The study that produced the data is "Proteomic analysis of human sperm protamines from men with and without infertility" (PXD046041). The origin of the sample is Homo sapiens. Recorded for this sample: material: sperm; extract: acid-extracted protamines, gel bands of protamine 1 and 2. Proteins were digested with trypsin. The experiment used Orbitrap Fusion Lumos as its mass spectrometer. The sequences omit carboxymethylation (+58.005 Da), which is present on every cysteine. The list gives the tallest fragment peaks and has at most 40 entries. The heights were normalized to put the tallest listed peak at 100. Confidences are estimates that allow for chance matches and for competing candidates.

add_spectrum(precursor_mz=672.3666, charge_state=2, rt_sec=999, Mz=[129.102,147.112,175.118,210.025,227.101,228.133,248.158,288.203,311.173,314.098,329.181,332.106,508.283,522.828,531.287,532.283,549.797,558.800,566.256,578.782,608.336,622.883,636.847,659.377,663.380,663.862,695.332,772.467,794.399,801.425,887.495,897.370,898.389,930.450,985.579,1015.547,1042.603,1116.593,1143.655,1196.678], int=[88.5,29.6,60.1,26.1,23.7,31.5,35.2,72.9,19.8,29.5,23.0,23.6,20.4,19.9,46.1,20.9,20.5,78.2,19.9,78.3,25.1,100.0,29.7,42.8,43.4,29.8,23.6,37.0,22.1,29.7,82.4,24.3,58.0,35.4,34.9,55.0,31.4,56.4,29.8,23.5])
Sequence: AGVTQDLKNELR
Confidence: very strong, 99%
PTMs: none; Mass error: -1.4 ppm; Matched intensity: 46%; Bonds covered: 10 of 11; Source protein: Testis-expressed protein 35 (TEX35, Q5T0J7); Protein's organism: Homo sapiens
Ion assignments: 175.118 y1 | 228.133 b3 | 288.203 y2 | 311.173 b4-H2O | 329.181 b4 | 508.283 y8++ | 531.287 y4 | 549.797 y9-H2O++ | 558.800 y9++ | 608.336 y10++ | 636.847 y11++ | 659.377 y5 | 663.862 precursor-NH3++ | 772.467 y6 | 887.495 y7 | 1015.547 y8 | 1116.593 y9